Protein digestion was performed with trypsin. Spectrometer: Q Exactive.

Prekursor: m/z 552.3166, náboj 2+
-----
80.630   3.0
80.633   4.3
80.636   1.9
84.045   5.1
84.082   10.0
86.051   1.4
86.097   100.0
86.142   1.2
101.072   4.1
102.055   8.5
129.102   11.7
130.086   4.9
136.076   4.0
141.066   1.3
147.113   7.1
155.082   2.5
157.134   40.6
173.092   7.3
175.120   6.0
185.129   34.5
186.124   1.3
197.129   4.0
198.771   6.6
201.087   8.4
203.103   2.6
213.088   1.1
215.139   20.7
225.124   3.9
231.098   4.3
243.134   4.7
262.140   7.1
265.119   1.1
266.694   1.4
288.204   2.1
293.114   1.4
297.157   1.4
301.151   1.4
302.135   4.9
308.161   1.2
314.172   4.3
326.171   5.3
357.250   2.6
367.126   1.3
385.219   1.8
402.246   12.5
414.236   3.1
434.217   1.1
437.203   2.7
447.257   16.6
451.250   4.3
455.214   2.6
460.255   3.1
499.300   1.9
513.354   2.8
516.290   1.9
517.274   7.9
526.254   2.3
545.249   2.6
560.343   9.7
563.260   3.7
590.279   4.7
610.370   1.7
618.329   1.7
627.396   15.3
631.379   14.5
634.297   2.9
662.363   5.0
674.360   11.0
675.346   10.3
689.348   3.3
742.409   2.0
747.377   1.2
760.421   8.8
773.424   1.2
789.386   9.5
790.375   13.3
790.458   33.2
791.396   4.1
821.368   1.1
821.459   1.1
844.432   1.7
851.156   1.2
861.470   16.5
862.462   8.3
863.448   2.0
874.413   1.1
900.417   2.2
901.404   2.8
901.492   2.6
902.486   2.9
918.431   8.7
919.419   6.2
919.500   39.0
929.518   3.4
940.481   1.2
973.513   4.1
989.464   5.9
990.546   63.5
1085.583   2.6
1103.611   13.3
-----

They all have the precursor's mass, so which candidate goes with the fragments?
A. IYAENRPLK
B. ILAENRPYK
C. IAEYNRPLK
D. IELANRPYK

C fits best.

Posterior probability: 99%
Ions assigned:
147.113,y1
357.250,y3
513.354,y4
627.396,y5
790.458,y6
919.500,y7
460.255,y7++
990.546,y8
185.129,b2
314.172,b3
747.377,b6
844.432,b7
129.102,y1-H2O
130.086,y1-NH3
610.370,y5-NH3
773.424,y6-NH3
901.492,y7-H2O
451.250,y7-H2O++
973.513,y8-NH3
940.481,b8-NH3
157.134,a2
173.092,int AE-CO
201.087,int AE
265.119,int EY-CO
293.114,int EY
434.217,int YNR
563.260,int EYNR
84.045,E-H2O immonium
84.082,K-NH3 immonium
86.097,L/I immonium
102.055,E immonium
136.076,Y immonium